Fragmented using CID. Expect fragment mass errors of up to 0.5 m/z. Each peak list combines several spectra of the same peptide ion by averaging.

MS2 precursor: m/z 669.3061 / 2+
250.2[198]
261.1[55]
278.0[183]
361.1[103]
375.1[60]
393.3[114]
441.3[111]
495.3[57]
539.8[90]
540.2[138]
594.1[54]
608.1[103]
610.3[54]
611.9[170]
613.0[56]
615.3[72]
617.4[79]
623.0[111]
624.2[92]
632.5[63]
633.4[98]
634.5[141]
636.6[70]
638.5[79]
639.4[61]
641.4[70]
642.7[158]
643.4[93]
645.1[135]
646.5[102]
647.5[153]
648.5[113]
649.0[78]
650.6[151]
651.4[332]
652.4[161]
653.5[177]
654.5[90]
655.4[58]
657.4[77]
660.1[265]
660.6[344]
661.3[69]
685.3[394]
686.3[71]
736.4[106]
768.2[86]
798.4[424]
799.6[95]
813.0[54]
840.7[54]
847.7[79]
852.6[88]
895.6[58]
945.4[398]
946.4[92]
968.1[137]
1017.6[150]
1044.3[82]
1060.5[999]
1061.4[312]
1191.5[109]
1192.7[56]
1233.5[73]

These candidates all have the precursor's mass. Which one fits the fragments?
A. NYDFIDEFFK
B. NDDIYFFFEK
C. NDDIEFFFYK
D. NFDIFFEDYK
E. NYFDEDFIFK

Answer: A
For the b and y ions, the match counts are 13 for A, 3 for B, 2 for C, 2 for D and 7 for E.

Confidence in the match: 99%
Peak identities: 250.2 a2; 261.1 b2-NH3; 278.0 b2; 375.1 b3-H2O; 393.3 b3; 441.3 y3; 540.2 b4; 653.5 b5; 654.5 b5+i; 660.6 prec-H2O^2; 685.3 y5; 686.3 y5+i; 768.2 b6; 798.4 y6; 799.6 y6+i; 945.4 y7; 946.4 y7+i; 1044.3 b8; 1060.5 y8; 1061.4 y8+i; 1191.5 b9; 1192.7 b9+i